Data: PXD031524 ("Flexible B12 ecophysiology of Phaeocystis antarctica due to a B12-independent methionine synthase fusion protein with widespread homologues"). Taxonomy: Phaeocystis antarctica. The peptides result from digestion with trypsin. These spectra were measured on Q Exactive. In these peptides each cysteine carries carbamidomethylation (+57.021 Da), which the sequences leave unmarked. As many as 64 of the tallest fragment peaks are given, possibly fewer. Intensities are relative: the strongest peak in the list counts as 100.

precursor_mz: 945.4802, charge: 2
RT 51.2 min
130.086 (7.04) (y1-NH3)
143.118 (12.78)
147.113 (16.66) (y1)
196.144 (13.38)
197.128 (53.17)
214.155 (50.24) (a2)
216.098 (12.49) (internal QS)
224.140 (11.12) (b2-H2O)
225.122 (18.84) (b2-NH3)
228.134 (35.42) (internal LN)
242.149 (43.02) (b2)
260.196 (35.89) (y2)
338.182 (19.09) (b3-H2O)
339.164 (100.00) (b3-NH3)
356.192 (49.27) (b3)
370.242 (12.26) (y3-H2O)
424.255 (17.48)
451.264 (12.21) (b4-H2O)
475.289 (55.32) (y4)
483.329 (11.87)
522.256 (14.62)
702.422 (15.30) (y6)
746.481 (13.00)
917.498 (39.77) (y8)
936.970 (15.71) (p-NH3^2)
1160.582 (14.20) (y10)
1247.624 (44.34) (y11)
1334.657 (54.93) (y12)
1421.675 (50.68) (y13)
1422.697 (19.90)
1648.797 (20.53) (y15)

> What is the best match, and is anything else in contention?
QLNLSSSDQSQNLSQLK, probability 0.99

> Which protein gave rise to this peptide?
Preprotein translocase subunit SecY (secY, G9FI77), residues 237 to 253.

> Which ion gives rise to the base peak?
Peak m/z 339.164 -> b3-NH3: the first 3 residues (QLN), charge 1+ after loss of ammonia.

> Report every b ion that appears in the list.
b2 and b3.